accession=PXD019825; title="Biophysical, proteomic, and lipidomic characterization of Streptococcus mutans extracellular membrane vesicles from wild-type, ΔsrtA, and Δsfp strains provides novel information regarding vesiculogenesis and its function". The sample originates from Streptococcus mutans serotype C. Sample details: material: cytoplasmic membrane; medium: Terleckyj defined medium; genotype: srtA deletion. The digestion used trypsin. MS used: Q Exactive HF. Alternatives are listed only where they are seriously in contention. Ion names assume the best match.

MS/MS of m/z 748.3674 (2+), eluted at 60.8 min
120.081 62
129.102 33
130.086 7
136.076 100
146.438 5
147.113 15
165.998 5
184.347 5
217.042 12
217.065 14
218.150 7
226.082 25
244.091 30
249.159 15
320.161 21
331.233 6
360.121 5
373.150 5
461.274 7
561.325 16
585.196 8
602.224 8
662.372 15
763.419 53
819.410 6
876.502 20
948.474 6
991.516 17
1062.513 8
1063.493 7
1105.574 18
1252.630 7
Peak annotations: immonium F (120.08), y7 (763.42), y1-H2O (129.10), b2 (244.09), b2-H2O (226.08), y8 (876.50), y10 (1105.57), y5 (561.33), y1 (147.11), y6 (662.37), b5-H2O (602.22), y1-NH3 (130.09), y2 (218.15), y3 (331.23), b3-H2O (373.15)
Possible identities:
  ENFNDITTTELAK - 99%
Mods: none
Elemental formula: C64H102N16O25
Theoretical neutral mass: 1494.7202 Da
Explained intensity: 56%
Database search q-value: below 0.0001
Source protein: TetR/AcrR family transcriptional regulator (IGS65_007455, A0AAX1K276)
Position in protein: 24-36
Measured neutral mass: 1494.720 Da
Residues whose order the peaks leave open: E1-N2, N4-D5, T9-E10